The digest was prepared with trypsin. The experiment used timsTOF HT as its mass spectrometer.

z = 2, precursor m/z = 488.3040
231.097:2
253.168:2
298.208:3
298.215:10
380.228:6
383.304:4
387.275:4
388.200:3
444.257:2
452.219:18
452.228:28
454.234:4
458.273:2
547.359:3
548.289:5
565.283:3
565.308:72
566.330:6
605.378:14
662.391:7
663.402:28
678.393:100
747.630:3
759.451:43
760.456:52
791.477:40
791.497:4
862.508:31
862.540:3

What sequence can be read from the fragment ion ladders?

With a charge of 2+, the precursor at m/z 488.3040 amounts to 974.593 Da as a neutral molecule.

y ladder, starting at 19.018 for water plus a proton, read from the C-terminus:
y ion 452.228: +433.210 = a gap, left open
y ion 565.308: +113.080 = L/I
y ion 678.393: +113.085 = L/I
y ion 791.477: +113.084 = L/I
y ion 862.508: +71.031 = A
Beyond the last y ion, up to the whole peptide (MH+): 113.09 = L/I

Partial sequence: LALLL(433.210 Da). L is written for L/I.

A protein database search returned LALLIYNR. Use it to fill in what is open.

YNR accounts for the 433.210 gap (calc. 433.207).
Its calculated mass is 974.591 Da, and the precursor gives 974.593.

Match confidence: high
Assignments: [(678.39, "y5"), (565.31, "y4"), (791.48, "y6"), (862.51, "y7"), (452.23, "y3"), (298.22, "b3"), (548.29, "y4-NH3")]